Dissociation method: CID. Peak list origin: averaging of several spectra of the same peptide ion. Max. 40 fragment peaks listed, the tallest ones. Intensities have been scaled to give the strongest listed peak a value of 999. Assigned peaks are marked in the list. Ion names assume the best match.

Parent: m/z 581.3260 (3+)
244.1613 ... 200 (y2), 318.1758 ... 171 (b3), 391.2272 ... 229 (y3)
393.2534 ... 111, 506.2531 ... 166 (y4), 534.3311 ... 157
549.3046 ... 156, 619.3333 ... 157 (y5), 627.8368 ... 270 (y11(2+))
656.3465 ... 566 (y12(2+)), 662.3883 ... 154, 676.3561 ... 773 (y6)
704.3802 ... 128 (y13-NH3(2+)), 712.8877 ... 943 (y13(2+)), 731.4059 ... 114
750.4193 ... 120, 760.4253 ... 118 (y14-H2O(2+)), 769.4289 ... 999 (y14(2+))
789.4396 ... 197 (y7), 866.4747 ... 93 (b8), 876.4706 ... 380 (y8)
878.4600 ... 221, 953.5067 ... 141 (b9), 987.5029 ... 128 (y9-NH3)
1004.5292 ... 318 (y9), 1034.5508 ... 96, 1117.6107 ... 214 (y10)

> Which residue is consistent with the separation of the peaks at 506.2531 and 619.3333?
A difference of 113.0802 is observed; it matches leucine or isoleucine (L/I), residue mass 113.0841.

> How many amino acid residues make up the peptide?
It contains 16 residues.

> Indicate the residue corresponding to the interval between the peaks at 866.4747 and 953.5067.
A difference of 87.0320 is observed; it matches serine (S), residue mass 87.0320.

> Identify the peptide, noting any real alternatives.
GFLLGHLQSLGLN[+0.9840]FPK
Confidence: high
Also possible: -

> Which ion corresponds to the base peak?
The annotation at m/z 769.4289 is y14(2+), which stands for the last 14 residues (LLGHLQSLGLNFPK), charge 2+.